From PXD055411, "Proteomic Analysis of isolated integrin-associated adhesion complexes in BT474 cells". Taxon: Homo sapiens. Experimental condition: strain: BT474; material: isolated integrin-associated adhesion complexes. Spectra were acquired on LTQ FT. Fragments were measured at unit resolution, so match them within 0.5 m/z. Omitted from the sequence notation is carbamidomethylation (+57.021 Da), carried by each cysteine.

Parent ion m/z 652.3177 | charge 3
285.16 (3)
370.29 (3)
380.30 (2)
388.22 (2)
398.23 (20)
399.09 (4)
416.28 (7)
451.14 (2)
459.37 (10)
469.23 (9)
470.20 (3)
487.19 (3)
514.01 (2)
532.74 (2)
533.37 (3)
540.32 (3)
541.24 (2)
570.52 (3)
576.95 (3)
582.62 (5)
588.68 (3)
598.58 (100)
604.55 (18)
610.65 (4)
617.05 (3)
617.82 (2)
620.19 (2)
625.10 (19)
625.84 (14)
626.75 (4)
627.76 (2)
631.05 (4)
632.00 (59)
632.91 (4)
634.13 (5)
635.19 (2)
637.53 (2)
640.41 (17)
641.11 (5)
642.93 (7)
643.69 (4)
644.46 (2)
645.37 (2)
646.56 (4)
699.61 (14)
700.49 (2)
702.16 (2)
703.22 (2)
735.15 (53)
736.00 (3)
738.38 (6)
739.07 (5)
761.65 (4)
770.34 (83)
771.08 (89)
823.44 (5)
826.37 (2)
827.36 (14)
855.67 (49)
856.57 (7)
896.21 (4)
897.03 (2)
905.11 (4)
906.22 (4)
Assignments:
y10^2	625.84
y11^2 +M(ox)	699.61
y12^2 +A	735.15
y13^2 +A	770.34
y14^2 +I	827.36
y15^2 +G	855.67
y16^3 +T	604.55
b5	416.28
b6 +A	487.19
b17^2	905.11
b4-18	285.16
b5-18	398.23
b6-18	469.23
b7-18	540.32
y7^2 or a6	459.37
b5-18+i	399.09
b6-18+i	470.20
Rank 1: SGTGIAAM(ox)SVM(ox)RPEQIM(ox)K (0.75); or SGTGIAAM(ox)SVM(ox)RP(ox)EQIMK (0.20)
Localization is not certain.
Protein match: V-type proton ATPase 16 kDa proteolipid subunit c (ATP6V0C, P27449); Protein positions: 37-54